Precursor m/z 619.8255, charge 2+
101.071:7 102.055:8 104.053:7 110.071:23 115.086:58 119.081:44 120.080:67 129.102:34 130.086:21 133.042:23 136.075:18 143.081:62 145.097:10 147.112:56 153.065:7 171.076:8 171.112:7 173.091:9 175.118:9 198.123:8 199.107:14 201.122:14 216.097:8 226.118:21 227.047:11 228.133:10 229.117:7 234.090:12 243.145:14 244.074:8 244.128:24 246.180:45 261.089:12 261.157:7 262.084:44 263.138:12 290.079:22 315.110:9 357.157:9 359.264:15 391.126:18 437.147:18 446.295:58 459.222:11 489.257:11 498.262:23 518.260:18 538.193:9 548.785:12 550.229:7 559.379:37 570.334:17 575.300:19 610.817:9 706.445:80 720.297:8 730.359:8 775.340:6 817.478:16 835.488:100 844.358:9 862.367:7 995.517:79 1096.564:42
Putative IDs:
#1 AATC(cam)EFLSIVK	99%
Modifications: carbamidomethylation on C4
Molecular formula: C55H91N13O17S
Precursor mass error: -1.0 ppm
Annotation:
  835.488 y7+
  706.445 y6+
  995.517 y8+
  120.080 immonium F
  143.081 b2+
  115.086 a2+
  446.295 y4+
  147.112 y1+
  246.180 y2+
  262.084 int(TC(cam))
  1096.564 y9+
  559.379 y5+
  129.102 y1-H2O+
  244.128 b3+
  133.042 immonium C(cam)
  498.262 y8++
  290.079 int(C(cam)E)
  130.086 y1-NH3+
  226.118 b3-H2O+
  575.300 y10-H2O++
  437.147 int(C(cam)EF)
  391.126 int(TC(cam)E)
  817.478 y7-H2O+
  359.264 y3+
  201.122 int(LS)
  548.785 y9++
  234.090 int(TC(cam)-CO)
  489.257 y8-H2O++
  145.097 int(AT-CO)
  610.817 p-H2O++
  173.091 int(AT)
  538.193 int(TC(cam)EF)
  102.055 immonium E
  244.074 int(TC(cam)-H2O)
  261.157 int(FL)
  862.367 b8-H2O+
  550.229 int(C(cam)EFL)
  775.340 b7-H2O+

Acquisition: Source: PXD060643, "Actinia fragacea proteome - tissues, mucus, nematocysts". Sample: Actinia fragacea. Protease used: trypsin. Tandem mass spectra were obtained on Q Exactive HF by means of HCD fragmentation.